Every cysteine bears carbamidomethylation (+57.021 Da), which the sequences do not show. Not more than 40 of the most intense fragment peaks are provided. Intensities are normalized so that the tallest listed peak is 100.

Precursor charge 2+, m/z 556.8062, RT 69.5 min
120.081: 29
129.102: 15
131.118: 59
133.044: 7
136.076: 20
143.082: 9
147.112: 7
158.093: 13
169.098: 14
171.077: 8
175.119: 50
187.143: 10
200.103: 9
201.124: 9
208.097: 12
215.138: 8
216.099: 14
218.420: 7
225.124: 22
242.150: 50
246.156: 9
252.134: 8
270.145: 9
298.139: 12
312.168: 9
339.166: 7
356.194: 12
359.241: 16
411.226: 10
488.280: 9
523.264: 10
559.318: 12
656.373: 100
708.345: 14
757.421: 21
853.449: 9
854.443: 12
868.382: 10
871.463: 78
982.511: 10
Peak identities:
m/z 158.093: y1-NH3
m/z 169.098: int. PA
m/z 175.119: y1
m/z 216.099: int. NT
m/z 225.124: b2-NH3
m/z 242.150: b2
m/z 246.156: y2
m/z 252.134: int. TPA-H2O
m/z 270.145: int. TPA
m/z 298.139: int. PAE
m/z 339.166: b3-NH3
m/z 356.194: b3
m/z 359.241: y3
m/z 411.226: int. PAEI
m/z 488.280: y4
m/z 559.318: y5
m/z 656.373: y6
m/z 757.421: y7
m/z 853.449: y8-H2O
m/z 854.443: y8-NH3
m/z 871.463: y8
Top candidate: LQNTPAEIAR - 99%
Modifications: none; Molecular formula: C47H81N15O16; Calculated monoisotopic mass: 1111.5986 Da; Error: -0.7 ppm; Intensity explained: 65%; Source protein: Eukaryotic translation initiation factor 3 subunit A (tif32, Q4WJQ1); Position in protein: 548-557; Taxon: Aspergillus fumigatus; Precursor neutral mass: 1111.598 Da; Residues whose order the peaks leave open: L1-Q2

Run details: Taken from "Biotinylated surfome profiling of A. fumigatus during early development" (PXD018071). Sample source (organism): Aspergillus fumigatus CEA10. Conditions of this sample: strain: CEA10; extract: SDS buffer extract. Protease used: trypsin. The instrument was Q Exactive HF.